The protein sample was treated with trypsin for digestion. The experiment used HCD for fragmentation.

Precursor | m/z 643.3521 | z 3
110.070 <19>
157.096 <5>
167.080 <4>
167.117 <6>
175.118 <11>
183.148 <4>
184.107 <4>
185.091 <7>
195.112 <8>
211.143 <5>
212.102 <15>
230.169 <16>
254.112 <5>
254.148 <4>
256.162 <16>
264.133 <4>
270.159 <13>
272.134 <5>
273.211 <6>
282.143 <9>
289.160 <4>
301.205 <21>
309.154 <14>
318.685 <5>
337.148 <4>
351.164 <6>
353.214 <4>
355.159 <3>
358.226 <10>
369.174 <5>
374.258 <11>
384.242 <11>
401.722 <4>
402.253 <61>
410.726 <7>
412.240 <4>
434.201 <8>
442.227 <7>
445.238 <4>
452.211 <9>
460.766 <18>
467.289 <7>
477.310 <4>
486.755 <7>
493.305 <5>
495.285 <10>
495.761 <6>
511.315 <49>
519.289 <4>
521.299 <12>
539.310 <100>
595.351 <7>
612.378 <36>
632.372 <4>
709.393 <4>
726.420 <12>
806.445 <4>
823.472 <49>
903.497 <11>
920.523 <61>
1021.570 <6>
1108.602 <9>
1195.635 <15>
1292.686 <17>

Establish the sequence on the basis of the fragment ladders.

The neutral mass is 1927.034 Da for the 3+ precursor at m/z 643.3521.

y ions, from the C-terminus, starting at water plus a proton (19.018):
y1 175.118: +156.100 = R
y2 289.160: +114.042 = N
y ion 612.378: +323.218 = a gap (residues unknown)
y ion 726.420: +114.042 = N
y ion 823.472: +97.052 = P
y ion 920.523: +97.051 = P
y ion 1021.570: +101.047 = T
y ion 1108.602: +87.032 = S
y ion 1195.635: +87.033 = S
y ion 1292.686: +97.051 = P
Difference between MH+ and the last y ion: 635.36 = a gap (residues unknown)

From the N-terminus, the b series, with one proton (1.007) as its origin:
b1 301.205: +300.198 = A with the terminal +229.16
b2 402.253: +101.048 = T
b3 539.310: +137.057 = H

Across the two ladders, b 539.310 to the complement of y 1292.686: 97.05 = P

The steps fix (tmt)-ATHPPSSTPPN{323.218}NR, where a mass stands for residues that they leave open.

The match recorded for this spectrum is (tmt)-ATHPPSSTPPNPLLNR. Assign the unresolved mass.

Gap 323.218 -> PLL (323.221)
Whole peptide: calculated 1927.048 Da, measured 1927.034.

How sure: confident
Fragment matches:
m/z 110.070: Imm-H
m/z 157.096: internal-PS-CO
m/z 167.080: internal-PS-H2O
m/z 167.117: internal-PP-CO
m/z 175.118: y1+
m/z 183.148: internal-PL-CO
m/z 184.107: internal-PN-CO
m/z 185.091: internal-PS
m/z 195.112: internal-PP
m/z 211.143: internal-PL
m/z 212.102: internal-PN
m/z 230.169: whole tag
m/z 264.133: internal-PPS-H2O
m/z 270.159: b3++
m/z 272.134: y2-NH3+
m/z 273.211: a1+
m/z 282.143: internal-PPS
m/z 289.160: y2+
m/z 301.205: b1+
m/z 309.154: internal-PPN
m/z 318.685: b4++
m/z 369.174: internal-PPSS
m/z 374.258: a2+
m/z 384.242: b2-H2O+
m/z 401.722: b6-H2O++
m/z 402.253: b2+
m/z 410.726: b6++
m/z 412.240: y7++
m/z 445.238: b7-H2O++
m/z 460.766: y8++
m/z 495.761: b8-H2O++
m/z 511.315: a3+
m/z 519.289: internal-PPNPL
m/z 521.299: b3-H2O+
m/z 539.310: b3+
m/z 595.351: y5-NH3+
m/z 612.378: y5+
m/z 632.372: internal-PPNPLL
m/z 709.393: y6-NH3+
m/z 726.420: y6+
m/z 806.445: y7-NH3+
m/z 823.472: y7+
m/z 903.497: y8-NH3+
m/z 920.523: y8+
m/z 1021.570: y9+
m/z 1108.602: y10+
m/z 1195.635: y11+
m/z 1292.686: y12+